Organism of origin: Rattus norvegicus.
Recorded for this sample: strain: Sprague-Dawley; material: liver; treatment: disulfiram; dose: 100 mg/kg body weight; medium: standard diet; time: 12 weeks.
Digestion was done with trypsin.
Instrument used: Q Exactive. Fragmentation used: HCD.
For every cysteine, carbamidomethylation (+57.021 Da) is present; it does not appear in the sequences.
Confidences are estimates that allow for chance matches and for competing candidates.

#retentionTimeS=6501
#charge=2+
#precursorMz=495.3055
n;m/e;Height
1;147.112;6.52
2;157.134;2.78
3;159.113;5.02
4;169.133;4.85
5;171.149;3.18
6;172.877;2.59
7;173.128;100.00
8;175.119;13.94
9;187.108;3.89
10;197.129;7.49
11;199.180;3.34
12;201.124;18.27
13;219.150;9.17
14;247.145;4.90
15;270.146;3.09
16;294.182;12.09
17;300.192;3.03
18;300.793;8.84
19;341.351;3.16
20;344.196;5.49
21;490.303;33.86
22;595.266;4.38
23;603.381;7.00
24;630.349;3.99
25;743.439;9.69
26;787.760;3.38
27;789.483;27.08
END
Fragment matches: 147.112 [y1 +K], 294.182 [y2 +F], 490.303 [y4 +PV], 603.381 [y5 +L], 789.483 [y7 +SV], 201.124 [b2 +TV], 270.146 [b3-18], 173.128 [a2], 159.113 [internal VS-28], 169.133 [internal PV-28], 187.108 [internal VS], 197.129 [internal PV], 219.150 [internal VF-28], 247.145 [internal VF], 300.192 [internal SVL], 344.196 [internal PVF]
Candidates:
* TVSVLPVFK, 98%
Elemental formula: C48H80N10O12 | Precursor mass error: +0.7 ppm | Order not shown by the fragments: T1-V2, S3-V4, P6-V7